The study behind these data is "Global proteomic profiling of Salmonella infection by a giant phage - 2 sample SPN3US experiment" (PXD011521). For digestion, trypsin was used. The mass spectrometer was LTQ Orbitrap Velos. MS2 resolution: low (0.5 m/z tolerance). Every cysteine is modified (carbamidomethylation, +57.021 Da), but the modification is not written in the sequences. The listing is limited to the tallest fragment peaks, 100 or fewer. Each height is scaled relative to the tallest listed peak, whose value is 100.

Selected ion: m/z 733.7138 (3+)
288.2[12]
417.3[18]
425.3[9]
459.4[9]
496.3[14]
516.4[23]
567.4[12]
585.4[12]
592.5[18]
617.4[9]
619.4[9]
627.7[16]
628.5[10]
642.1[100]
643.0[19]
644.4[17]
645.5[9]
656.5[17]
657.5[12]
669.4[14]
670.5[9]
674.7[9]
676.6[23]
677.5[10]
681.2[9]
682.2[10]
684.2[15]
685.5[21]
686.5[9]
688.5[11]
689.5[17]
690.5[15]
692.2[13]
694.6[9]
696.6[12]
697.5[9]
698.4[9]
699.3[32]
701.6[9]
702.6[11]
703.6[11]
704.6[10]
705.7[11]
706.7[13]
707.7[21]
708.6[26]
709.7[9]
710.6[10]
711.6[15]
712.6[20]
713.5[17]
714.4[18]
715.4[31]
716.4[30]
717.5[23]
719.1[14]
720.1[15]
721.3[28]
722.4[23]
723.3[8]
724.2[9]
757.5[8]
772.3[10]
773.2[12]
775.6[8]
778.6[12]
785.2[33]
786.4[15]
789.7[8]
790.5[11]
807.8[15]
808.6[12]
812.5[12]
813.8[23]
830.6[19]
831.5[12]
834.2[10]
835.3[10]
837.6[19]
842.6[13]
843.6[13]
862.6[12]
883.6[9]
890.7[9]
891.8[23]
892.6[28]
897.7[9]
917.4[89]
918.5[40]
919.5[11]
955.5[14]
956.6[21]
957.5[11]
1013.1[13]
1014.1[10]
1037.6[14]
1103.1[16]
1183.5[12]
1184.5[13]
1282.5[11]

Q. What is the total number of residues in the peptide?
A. The peptide is 20 residues long.

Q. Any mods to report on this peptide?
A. No.

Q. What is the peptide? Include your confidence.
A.
1. VLDWAAEGLNNVSVSQVELR (very high, 99%)

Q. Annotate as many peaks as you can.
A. 288.2 (y2), 417.3 (y3), 516.4 (y4), 585.4 (b5), 592.5 (b11 2+), 642.1 (b12 2+), 644.4 (y5), 645.5 (y5 isotope), 656.5 (b6), 685.5 (b13 2+), 772.3 (y14 2+), 778.6 (b15 2+), 785.2 (b7), 786.4 (b7 isotope), 830.6 (y7), 831.5 (y7 isotope), 843.6 (y16 2+), 917.4 (y8), 918.5 (y8 isotope), 955.5 (b9), 956.6 (b18 2+), 1013.1 (b19 2+), 1183.5 (b11), 1282.5 (b12)

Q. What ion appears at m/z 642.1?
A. Ion: b12 2+. m/z: 642.1. Corresponds to the first 12 residues (VLDWAAEGLNNV), charge 2+.

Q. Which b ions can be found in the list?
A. b5, b6, b7, b9, b11, b12, b13, b15, b18 and b19.

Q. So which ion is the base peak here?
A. The annotation at m/z 642.1 is b12 2+, which stands for the first 12 residues (VLDWAAEGLNNV), charge 2+.

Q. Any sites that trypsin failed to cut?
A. None.